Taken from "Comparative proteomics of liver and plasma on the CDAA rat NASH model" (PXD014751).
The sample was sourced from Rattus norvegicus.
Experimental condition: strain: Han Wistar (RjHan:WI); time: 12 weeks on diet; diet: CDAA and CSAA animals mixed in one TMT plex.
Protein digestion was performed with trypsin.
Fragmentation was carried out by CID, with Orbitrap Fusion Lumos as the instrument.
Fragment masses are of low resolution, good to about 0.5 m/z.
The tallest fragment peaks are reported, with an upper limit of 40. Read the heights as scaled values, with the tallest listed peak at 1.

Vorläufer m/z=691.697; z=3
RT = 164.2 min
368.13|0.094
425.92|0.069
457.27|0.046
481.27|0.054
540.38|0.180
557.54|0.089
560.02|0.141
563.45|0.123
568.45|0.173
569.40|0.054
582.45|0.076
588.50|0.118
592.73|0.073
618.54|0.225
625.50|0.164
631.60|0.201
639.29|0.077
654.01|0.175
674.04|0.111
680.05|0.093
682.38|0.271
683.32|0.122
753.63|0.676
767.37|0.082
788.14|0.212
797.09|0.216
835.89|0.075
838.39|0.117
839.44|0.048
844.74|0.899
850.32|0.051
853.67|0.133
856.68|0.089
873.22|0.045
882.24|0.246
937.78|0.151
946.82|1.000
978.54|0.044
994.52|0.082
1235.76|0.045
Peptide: [TMT6plex]-VAGPQPAQTGVAQASLGEY
Certainty: 0.90
Chemical formula: C88[13C]4H146N23[15N]O30 | Explained intensity: 78% | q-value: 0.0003 | Observed mass: 2072.069 Da | Order not shown by the fragments: V1-G3, P4-Q5, P6-A7, G10-V11
Fragment ions:
368.13|0.094 y(3)
425.92|0.069 b(7)^2
457.27|0.046 b(3)
481.27|0.054 y(4)
540.38|0.180 b(9)^2
557.54|0.089 none
560.02|0.141 b(10)-H2O^2
563.45|0.123 none
568.45|0.173 none
569.40|0.054 none
582.45|0.076 none
588.50|0.118 none
592.73|0.073 none
618.54|0.225 b(11)^2
625.50|0.164 none
631.60|0.201 none
639.29|0.077 y(6)
654.01|0.175 b(12)^2
674.04|0.111 none
680.05|0.093 none
682.38|0.271 b(5)
683.32|0.122 b(5) iso1
753.63|0.676 b(14)^2
767.37|0.082 y(7)
788.14|0.212 b(15)-H2O^2
797.09|0.216 b(15)^2
835.89|0.075 none
838.39|0.117 y(8)
839.44|0.048 y(8) iso1
844.74|0.899 b(16)-H2O^2
850.32|0.051 none
853.67|0.133 b(16)^2
856.68|0.089 none
873.22|0.045 none
882.24|0.246 b(17)^2
937.78|0.151 b(18)-H2O^2
946.82|1.000 b(18)^2
978.54|0.044 b(8)
994.52|0.082 y(10)
1235.76|0.045 b(11)